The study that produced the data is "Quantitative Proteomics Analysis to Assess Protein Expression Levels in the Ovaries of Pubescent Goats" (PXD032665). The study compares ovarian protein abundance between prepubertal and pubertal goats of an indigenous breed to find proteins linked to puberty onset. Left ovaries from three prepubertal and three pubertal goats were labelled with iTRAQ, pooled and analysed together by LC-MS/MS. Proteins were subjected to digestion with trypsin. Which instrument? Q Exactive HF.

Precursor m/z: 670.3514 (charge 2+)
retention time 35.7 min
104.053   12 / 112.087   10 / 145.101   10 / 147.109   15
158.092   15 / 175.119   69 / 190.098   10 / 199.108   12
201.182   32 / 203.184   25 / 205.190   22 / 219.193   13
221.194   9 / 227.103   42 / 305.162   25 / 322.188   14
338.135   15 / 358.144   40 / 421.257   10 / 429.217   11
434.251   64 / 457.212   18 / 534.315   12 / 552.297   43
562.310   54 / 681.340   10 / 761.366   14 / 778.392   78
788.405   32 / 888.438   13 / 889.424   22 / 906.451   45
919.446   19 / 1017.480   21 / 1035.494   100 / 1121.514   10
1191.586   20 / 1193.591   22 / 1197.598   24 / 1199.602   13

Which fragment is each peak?
  778.392 y6+
  175.119 y1+
  434.251 b1+
  562.310 b2+
  906.451 y7+
  552.297 y4+
  227.103 int(PE)
  358.144 int(PEM)
  788.405 b4+
  305.162 y2-NH3+
  889.424 y7-NH3+
  919.446 b5+
  457.212 int(PEMV)
  158.092 y1-NH3+
  322.188 y2+
  761.366 y6-NH3+
  888.438 y7-H2O+
  104.053 immonium M
  199.108 int(PE-CO)
  534.315 a2+
  421.257 y3+
  681.340 y5+
  112.087 immonium R-NH3

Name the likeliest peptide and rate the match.
(+304.21)-EQPEMVFR - 99%

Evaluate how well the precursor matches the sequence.
Using the theoretical m/z of 670.3527, one obtains an error of -2.0 ppm.

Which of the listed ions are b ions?
b1, b2, b4 and b5.

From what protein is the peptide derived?
SEC24 homolog D, COPII coat complex component (SEC24D, A0A452G372), residues 994 to 1001; number of other genes with the same peptide: 1.